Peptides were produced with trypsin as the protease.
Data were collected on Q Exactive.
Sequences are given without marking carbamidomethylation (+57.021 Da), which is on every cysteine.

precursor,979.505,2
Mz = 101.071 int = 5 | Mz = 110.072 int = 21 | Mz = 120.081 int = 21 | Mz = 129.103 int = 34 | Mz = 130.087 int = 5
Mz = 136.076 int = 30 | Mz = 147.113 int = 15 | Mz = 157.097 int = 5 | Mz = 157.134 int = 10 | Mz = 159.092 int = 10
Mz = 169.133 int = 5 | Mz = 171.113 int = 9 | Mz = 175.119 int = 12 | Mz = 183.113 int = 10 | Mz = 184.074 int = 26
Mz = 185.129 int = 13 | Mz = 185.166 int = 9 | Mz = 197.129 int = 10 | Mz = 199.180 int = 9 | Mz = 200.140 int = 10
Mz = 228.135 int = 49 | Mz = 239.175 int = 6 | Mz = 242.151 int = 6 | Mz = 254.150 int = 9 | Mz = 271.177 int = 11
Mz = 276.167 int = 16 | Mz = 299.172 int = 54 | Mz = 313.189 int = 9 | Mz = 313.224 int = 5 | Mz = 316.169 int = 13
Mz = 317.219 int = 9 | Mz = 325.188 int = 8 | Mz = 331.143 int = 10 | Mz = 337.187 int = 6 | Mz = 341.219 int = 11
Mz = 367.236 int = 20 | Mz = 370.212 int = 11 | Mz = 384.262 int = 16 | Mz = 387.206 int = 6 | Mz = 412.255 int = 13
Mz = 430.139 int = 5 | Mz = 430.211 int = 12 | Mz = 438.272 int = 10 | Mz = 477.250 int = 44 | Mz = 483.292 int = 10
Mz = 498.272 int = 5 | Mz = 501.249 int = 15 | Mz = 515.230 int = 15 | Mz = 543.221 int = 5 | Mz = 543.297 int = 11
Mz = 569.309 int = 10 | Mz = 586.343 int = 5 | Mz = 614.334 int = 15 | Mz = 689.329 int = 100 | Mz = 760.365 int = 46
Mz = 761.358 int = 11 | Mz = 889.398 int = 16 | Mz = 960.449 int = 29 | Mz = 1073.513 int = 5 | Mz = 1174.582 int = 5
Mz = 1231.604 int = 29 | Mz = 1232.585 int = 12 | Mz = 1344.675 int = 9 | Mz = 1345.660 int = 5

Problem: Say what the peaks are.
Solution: 147.11 y1 +K; 317.22 y3 +GL; 477.25 y4 +C; 689.33 y6 +PD; 760.37 y7 +A; 960.45 y9 +AE; 1174.58 y11 +TL; 1231.60 y12 +G; 1344.68 y13 +L; 228.14 b3 +AGV; 299.17 b4 +A; 412.26 b5 +I; 543.30 b6 +M; 614.33 b7 +A; 129.10 y1-18; 130.09 y1-17; 101.07 a2; 200.14 a3; 271.18 a4; 384.26 a5; 586.34 a7; 157.10 internal-GV; 157.13 internal-AI-28; 171.11 internal-VA; 185.13 internal-AI; 242.15 internal-ALG; 316.17 internal-AIM; 331.14 internal-CGL; 341.22 internal-GVAI; 387.21 internal-AIMA; 430.14 internal-PDCG; 543.22 internal-PDCGL

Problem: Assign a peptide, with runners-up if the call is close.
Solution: AGVAIMALGTLAEAPDCGLK
How sure: near certain, 99%